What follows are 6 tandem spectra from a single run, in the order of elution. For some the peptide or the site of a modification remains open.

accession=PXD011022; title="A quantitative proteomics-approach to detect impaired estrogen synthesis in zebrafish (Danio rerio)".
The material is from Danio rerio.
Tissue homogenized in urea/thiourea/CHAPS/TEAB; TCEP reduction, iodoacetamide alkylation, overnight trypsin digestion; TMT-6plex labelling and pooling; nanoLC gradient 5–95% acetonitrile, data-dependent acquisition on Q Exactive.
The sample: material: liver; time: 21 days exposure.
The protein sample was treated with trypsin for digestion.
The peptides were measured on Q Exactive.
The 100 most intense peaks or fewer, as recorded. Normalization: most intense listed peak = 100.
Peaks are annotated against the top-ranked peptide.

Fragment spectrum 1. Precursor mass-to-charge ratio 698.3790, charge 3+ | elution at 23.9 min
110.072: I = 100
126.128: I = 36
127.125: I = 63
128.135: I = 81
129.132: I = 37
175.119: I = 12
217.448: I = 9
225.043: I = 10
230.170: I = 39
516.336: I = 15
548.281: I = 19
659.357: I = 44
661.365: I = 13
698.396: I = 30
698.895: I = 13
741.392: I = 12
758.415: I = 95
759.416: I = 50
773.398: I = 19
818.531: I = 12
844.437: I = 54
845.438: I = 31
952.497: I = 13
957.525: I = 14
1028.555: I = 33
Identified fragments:
- y(1) +R, 175.119
- y(6), 548.281
- y(7) +L, 661.365
- y(8) +P, 758.415
- y(10) +GH, 952.497
- b(4), 659.357
- b(6) +GG, 773.398
- b(7) +A, 844.437
- b(8) +I, 957.525
- b(9) +A, 1028.555
- y(8)-NH3, 741.392
- a(3), 516.336
- imm H, 110.072
- cleaved tag, 230.170
- reporter ion, 126.128
- reporter ion, 127.125
- reporter ion, 128.135
- reporter ion, 129.132
- y(8) 13C, 759.416
- b(7) 13C, 845.438
Top hit: (+229.16)-TNVN(+0.98)GGAIAIGHPLGASGTR
Confidence in the match: very likely, 90%
Not ruled out: (+229.16)-TN(+0.98)VNGGAIAIGHPLGASGTR - long shot, 5%
These differ only in where the modification sits.
Cleavages seen: 10 of 19; Source protein: 3-ketoacyl-CoA thiolase, mitochondrial (acaa2, Q7ZVG1); Protein positions: 341-360

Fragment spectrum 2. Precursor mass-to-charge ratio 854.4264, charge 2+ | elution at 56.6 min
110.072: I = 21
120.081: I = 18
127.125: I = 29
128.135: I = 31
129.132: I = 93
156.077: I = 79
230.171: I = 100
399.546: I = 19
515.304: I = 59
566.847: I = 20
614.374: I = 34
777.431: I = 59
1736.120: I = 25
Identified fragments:
- y(1) +H, 156.077
- b(3) +(+229.16)-LGD, 515.304
- b(4) +V, 614.374
- b(5) +Y, 777.431
- imm H, 110.072
- imm F, 120.081
- cleaved tag, 230.171
- reporter ion, 127.125
- reporter ion, 128.135
- reporter ion, 129.132
Top hit: (+229.16)-LGDVYVNDAFGTAH
Confidence in the match: very likely, 90%
Not ruled out: none
Cleavages seen: 4 of 13; Source protein: Phosphoglycerate kinase (pgk1, Q7ZV29); Protein positions: 157-170

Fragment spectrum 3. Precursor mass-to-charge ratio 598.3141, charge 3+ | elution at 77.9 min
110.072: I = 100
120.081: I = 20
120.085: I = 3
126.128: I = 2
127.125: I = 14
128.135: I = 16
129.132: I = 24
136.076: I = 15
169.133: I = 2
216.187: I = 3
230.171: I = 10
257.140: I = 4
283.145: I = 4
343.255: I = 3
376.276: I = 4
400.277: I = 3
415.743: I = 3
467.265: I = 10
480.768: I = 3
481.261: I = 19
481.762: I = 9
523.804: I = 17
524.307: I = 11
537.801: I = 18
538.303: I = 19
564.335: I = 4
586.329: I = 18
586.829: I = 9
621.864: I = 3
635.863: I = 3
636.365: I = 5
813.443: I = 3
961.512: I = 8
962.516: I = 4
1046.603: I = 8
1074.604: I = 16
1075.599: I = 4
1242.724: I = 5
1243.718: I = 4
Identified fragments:
- b(5)++, 415.743
- b(6) +M, 961.512
- b(6)++, 481.261
- b(7) +L, 1074.604
- b(7)++, 537.801
- b(8)++ +P, 586.329
- b(9)++ +V, 635.863
- b(5)-NH3, 813.443
- a(7), 1046.603
- imm H, 110.072
- imm F, 120.081
- imm Y, 136.076
- cleaved tag, 230.171
- reporter ion, 126.128
- reporter ion, 127.125
- reporter ion, 128.135
- reporter ion, 129.132
- b(6)++ 13C, 481.762
- b(7)++ 13C, 538.303
- b(8)++ 13C, 586.829
- b(6) 13C, 962.516
- b(7) 13C, 1075.599
Top hit: (+229.16)-ARPEFMLPVHFYG
Confidence in the match: toss-up, 45%
Not ruled out: none

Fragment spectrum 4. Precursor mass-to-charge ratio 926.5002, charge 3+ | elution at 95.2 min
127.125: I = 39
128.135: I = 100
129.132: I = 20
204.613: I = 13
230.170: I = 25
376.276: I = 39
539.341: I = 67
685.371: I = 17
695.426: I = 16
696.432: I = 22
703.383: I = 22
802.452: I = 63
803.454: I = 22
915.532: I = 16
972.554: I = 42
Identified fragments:
- y(1) +K(+229.16), 376.276
- y(2) +Y, 539.341
- y(4) +GV, 695.426
- b(5), 703.383
- b(6) +V, 802.452
- b(7) +I, 915.532
- b(8) +G, 972.554
- b(5)-H2O, 685.371
- cleaved tag, 230.170
- reporter ion, 127.125
- reporter ion, 128.135
- reporter ion, 129.132
- y(4) 13C, 696.432
- b(6) 13C, 803.454
Top hit: (+229.16)-ESVGTVIGIDLGTTYSC(+57.02)VGVYK(+229.16) at M+1
Confidence in the match: very likely, 90%
Not ruled out: none
Cleavages seen: 7 of 21; Source protein: Endoplasmic reticulum chaperone BIP (hspa5, Q7SZD3); Protein positions: 23-44

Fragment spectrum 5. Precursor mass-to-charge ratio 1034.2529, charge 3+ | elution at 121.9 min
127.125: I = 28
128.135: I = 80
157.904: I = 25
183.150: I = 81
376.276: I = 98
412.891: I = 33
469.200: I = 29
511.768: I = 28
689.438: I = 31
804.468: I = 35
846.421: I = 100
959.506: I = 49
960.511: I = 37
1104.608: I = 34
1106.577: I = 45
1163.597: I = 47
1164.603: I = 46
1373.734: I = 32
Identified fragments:
- y(1) +K(+229.16), 376.276
- y(4) +EAI, 689.438
- y(5) +D, 804.468
- y(8) +NSV, 1104.608
- b(5), 846.421
- b(6) +I, 959.506
- b(7) +F, 1106.577
- b(8) +G, 1163.597
- b(10) +PL, 1373.734
- reporter ion, 127.125
- reporter ion, 128.135
- b(6) 13C, 960.511
- b(8) 13C, 1164.603
Top hit: (+229.16)-VMQEEIFGPLLPIVTVNSVDEAIK(+229.16) at M+1
Confidence in the match: very likely, 90%
Not ruled out: none
Cleavages seen: 9 of 23; Source protein: Aldehyde dehydrogenase family 3 member A2b isoform X1 (aldh3a2b, A0AC58I8M7); Protein positions: 330-353

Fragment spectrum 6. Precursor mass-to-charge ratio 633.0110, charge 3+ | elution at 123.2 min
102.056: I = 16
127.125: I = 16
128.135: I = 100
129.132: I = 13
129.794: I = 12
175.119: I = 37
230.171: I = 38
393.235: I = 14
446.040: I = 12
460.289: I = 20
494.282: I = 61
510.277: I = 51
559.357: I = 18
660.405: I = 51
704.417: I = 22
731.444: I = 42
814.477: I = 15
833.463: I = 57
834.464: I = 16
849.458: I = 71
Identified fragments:
- y(1) +R, 175.119
- y(4) +TAL, 460.289
- y(5) +V, 559.357
- y(6) +T, 660.405
- y(7) +A, 731.444
- b(1) +(+229.16)-Y, 393.235
- y(8)-CH4SO, 814.477
- imm E, 102.056
- cleaved tag, 230.171
- reporter ion, 127.125
- reporter ion, 128.135
- reporter ion, 129.132
Top hit: (+229.16)-YSPQEIAM(+15.99)ATVTALR at M+1
Confidence in the match: likely, 70%
Not ruled out: (+229.16)-YSP(+15.99)QEIAMATVTALR at M+1 - long shot, 15%
These differ only in where the modification sits.
Source protein: Fructose-bisphosphate aldolase (aldoab, Q6P043); Protein positions: 244-258